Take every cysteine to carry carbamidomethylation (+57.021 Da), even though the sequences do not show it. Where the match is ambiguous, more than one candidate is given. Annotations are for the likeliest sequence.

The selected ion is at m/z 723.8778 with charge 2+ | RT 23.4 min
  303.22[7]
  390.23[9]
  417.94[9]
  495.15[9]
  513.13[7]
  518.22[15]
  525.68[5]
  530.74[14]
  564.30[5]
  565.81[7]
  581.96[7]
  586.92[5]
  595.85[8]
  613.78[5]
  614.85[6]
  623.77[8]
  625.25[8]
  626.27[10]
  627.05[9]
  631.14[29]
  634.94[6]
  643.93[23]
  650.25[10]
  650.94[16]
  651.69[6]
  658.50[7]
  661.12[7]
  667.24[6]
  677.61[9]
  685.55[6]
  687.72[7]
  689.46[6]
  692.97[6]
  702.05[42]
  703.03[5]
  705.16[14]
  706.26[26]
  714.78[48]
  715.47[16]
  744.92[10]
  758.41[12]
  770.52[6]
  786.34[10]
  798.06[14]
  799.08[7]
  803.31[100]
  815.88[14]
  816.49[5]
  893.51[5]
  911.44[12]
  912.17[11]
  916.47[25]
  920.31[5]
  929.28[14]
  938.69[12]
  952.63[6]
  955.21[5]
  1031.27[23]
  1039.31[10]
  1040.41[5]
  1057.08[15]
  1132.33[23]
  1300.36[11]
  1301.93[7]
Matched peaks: [(518.22, "y4"), (631.14, "y5"), (702.05, "y6"), (803.31, "y7"), (916.47, "y8"), (1031.27, "y9"), (1132.33, "y10"), (623.77, "y11(2+)"), (667.24, "y12(2+)"), (643.93, "b6"), (744.92, "b7"), (929.28, "b9"), (1057.08, "b10"), (1300.36, "b12"), (513.13, "b5-H2O"), (798.06, "b8-H2O"), (912.17, "b9-NH3"), (1039.31, "b10-H2O"), (714.78, "prec-H2O(2+)"), (715.47, "prec-NH3(2+)"), (703.03, "y6 isotope")]
Possible peptides:
* LSNTDITALQNEK (confident, 99%)
Elemental formula: C60H103N17O24 | Calculated monoisotopic mass: 1445.7362 Da | Source protein: DNA topoisomerase 4 subunit A (parC, A0A2T5IKW7) | Location: 429-441 | Measured neutral mass: 1445.741 Da | Order not fixed by the main ion series: N11-E12

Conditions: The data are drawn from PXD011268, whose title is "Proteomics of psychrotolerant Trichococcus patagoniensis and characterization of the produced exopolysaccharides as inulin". The biological material was derived from Trichococcus patagoniensis. Conditions of this sample: strain: DSM 18806T; material: cells; treatment: growth at 30 °C; extract: French press lysate, in-gel tryptic digest; fraction: gel slice a. The protein sample was treated with trypsin for digestion. Spectra were recorded on LTQ Orbitrap using CID fragmentation. Fragment masses are of low resolution, good to about 0.5 m/z.